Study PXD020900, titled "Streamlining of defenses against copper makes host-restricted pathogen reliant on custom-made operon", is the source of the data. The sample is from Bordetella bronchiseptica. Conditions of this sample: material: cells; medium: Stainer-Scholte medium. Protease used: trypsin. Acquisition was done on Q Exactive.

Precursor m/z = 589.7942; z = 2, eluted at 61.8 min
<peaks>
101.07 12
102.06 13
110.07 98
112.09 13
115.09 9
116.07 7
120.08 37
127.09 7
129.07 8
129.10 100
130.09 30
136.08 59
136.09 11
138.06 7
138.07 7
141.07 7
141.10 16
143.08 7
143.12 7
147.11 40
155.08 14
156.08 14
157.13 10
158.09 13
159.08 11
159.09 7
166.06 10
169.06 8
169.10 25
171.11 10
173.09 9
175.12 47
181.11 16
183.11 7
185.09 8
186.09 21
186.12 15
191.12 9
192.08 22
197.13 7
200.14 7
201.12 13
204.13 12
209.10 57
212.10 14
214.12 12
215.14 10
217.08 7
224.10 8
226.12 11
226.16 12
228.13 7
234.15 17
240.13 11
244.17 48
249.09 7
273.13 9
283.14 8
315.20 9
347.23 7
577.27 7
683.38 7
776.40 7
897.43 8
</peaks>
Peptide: AHLSEYYAPK
Estimated confidence: 90%
Formula: C55H79N13O16
Calculated mass: 1177.5768 Da
Mass error: -2.5 ppm
Explained intensity: 44%
Bonds covered: 4 of 9
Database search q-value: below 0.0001
Species: Bordetella bronchiseptica
Measured neutral mass: 1177.574 Da
Stretches of unproven order: A1-H2, L3-Y7
Fragment matches: y1 +K 147.11, y2 +P 244.17, y3 +A 315.20, b2 +AH 209.10, y1-H2O 129.10, y1-NH3 130.09, y2-H2O 226.16, a2 181.11, immonium E 102.06, immonium H 110.07, immonium Y 136.08